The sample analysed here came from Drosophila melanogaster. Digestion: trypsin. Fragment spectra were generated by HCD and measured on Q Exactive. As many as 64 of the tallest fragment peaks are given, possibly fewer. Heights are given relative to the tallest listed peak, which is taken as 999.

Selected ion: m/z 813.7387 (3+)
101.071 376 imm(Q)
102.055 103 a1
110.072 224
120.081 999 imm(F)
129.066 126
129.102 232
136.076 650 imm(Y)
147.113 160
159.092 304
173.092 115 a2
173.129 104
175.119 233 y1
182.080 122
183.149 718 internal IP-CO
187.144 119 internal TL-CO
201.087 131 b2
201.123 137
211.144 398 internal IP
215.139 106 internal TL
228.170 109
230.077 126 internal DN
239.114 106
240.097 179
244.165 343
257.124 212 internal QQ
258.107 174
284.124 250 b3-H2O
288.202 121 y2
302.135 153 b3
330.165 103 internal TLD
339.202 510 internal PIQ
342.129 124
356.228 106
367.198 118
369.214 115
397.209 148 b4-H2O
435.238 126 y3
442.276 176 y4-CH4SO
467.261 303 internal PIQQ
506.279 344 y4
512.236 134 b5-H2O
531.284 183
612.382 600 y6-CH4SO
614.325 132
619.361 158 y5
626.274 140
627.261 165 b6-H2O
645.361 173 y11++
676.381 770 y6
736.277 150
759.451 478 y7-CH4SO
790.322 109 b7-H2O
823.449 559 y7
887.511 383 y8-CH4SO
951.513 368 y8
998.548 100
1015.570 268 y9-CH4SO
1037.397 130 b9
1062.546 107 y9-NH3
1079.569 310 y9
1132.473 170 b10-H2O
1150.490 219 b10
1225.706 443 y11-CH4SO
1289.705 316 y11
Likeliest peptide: EATLDDYDNIPIQQFGLAM(ox)LR (90%)
Mods: oxidation on M19; Molecular formula: C107H167N27O36S; Calculated monoisotopic mass: 2438.1788 Da; Matched intensity: 78%; Cleavages seen: 13 of 20; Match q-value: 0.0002; Neutral mass: 2438.194 Da; Residues the ladder does not order: E1-A2, L4-N9, P11-I12